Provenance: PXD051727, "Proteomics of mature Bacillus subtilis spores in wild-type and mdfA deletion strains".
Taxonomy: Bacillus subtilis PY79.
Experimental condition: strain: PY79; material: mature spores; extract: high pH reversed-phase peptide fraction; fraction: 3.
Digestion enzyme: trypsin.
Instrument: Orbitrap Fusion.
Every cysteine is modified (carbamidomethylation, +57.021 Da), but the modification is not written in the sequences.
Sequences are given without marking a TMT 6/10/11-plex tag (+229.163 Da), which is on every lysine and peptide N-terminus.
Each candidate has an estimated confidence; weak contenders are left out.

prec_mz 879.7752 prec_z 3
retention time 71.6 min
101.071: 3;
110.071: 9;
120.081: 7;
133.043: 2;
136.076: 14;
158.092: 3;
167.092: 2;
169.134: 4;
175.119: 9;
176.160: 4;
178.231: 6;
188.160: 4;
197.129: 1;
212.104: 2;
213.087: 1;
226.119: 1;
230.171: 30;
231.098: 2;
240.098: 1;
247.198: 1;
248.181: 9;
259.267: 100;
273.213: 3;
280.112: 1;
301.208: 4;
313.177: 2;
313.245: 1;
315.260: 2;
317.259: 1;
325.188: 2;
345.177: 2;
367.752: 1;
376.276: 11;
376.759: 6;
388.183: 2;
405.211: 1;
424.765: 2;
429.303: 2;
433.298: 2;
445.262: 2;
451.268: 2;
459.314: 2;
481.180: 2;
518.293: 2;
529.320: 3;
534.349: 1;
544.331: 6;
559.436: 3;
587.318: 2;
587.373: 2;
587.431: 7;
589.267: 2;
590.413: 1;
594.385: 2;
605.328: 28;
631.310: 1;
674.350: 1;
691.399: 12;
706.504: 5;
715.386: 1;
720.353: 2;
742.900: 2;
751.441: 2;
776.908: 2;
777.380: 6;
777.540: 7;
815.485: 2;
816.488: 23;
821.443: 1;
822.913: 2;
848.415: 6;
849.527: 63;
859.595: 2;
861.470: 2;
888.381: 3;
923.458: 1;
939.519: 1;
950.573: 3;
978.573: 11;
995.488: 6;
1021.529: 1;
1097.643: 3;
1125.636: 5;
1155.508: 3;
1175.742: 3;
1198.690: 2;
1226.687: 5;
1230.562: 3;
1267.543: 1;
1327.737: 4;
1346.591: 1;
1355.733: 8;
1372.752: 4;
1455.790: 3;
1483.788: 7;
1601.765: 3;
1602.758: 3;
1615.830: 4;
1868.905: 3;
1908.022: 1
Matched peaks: 101.071 (immonium Q), 120.081 (immonium F), 133.043 (immonium C(cam)), 158.092 (y1-NH3), 175.119 (y1), 230.171 (cleaved tag), 367.752 (b2++), 388.183 (y3-NH3), 405.211 (y3), 518.293 (y4), 559.436 (a1), 587.318 (y5-H2O), 587.431 (b1), 605.328 (y5), 706.504 (a2), 849.527 (b3), 950.573 (a4), 978.573 (b4), 1097.643 (a5), 1125.636 (b5), 1198.690 (a6), 1226.687 (b6), 1327.737 (a7), 1355.733 (b7), 1455.790 (a8), 1483.788 (b8)
Best candidate: KFN[Deamidated]EFTEQCFAGNSLTER, probability 0.60 / KFNEFTEQCFAGN[Deamidated]SLTER, probability 0.40
From protein: Uncharacterized protein YurZ (yurZ, O32166) | Location: 37-54 | Protein's organism: Bacillus subtilis | Observed mass: 2636.304 Da